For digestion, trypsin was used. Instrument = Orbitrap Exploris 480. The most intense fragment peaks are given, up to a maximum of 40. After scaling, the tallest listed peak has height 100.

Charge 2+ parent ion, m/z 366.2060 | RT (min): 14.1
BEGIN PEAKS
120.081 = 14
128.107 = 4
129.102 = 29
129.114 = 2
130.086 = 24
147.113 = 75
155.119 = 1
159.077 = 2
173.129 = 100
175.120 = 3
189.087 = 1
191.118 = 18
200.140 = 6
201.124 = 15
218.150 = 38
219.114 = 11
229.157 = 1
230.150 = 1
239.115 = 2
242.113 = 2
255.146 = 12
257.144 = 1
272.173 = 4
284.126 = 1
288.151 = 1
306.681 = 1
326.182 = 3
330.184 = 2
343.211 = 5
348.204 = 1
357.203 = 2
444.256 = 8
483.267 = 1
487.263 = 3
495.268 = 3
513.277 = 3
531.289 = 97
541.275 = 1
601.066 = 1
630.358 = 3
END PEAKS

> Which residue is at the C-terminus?
That is arginine (R).

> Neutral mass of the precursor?
(m/z − 1.00728) × 2 = 730.397 Da.

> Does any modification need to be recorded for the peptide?
No modifications to list.

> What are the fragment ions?
129.114 (Imm-R) | 173.129 (a2) | 175.120 (y1) | 189.087 (internal ST) | 201.124 (b2) | 255.146 (y2-NH3) | 257.144 (y5-H2O++) | 272.173 (y2) | 288.151 (b3) | 306.681 (y6-H2O++) | 326.182 (y3-NH3) | 343.211 (y3) | 357.203 (prec-H2O++) | 444.256 (y4) | 513.277 (y5-H2O) | 531.289 (y5) | 630.358 (y6)

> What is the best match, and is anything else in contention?
TVSTAPR
Estimated probability: 0.99

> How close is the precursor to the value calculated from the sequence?
Referenced to the computed m/z of 366.2060, the error is +0.1 ppm.

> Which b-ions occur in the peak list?
b2 and b3.

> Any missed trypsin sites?
Missed sites: 0.